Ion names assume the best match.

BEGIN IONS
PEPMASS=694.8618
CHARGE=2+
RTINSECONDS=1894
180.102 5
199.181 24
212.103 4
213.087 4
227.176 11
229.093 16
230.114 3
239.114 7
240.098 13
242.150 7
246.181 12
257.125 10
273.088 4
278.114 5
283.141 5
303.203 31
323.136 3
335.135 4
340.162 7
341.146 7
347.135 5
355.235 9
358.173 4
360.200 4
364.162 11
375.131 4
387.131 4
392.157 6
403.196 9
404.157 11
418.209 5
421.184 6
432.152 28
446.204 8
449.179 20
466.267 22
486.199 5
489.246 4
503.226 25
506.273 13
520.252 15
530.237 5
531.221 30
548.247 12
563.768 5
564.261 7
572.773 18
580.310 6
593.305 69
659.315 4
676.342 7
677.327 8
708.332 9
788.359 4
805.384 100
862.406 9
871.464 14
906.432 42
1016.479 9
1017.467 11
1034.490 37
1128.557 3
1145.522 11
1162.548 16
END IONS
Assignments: 199.18 (a2), 212.10 (int. QT-18), 213.09 (int. PD), 227.18 (b2), 230.11 (int. QT), 242.15 (int. LQ), 257.13 (int. QQ), 340.16 (int. QQT-18), 355.24 (b3), 358.17 (int. QQT), 403.20 (y7^2), 466.27 (b4-17), 489.25 (y4-17), 506.27 (y4), 572.77 (y10-18^2), 593.31 (y5), 708.33 (y6), 788.36 (y7-17), 805.38 (y7), 906.43 (y8), 1016.48 (y9-18), 1017.47 (y9-17), 1034.49 (y9), 1145.52 (y10-17), 1162.55 (y10)
Suggested sequence: LLQQTPDSPYAR
Match probability: 0.99
Could also be: none found
Modified residues: none | Calculated mass: 1387.7096 Da | Error: -0.4 ppm | Intensity explained: 55% | Bonds covered: 7 of 11 | From protein: Outer membrane lipoprotein BamD-like domain-containing protein (CT0017, Q8KGF1) | Protein's organism: Chlorobaculum tepidum

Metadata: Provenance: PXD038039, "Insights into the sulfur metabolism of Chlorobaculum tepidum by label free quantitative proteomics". The sample derives from Chlorobaculum tepidum TLS. Recorded for this sample: material: extracellular sulfur globules; time: 40 hours post incubation. Protease used: trypsin. Fragmentation technique: HCD.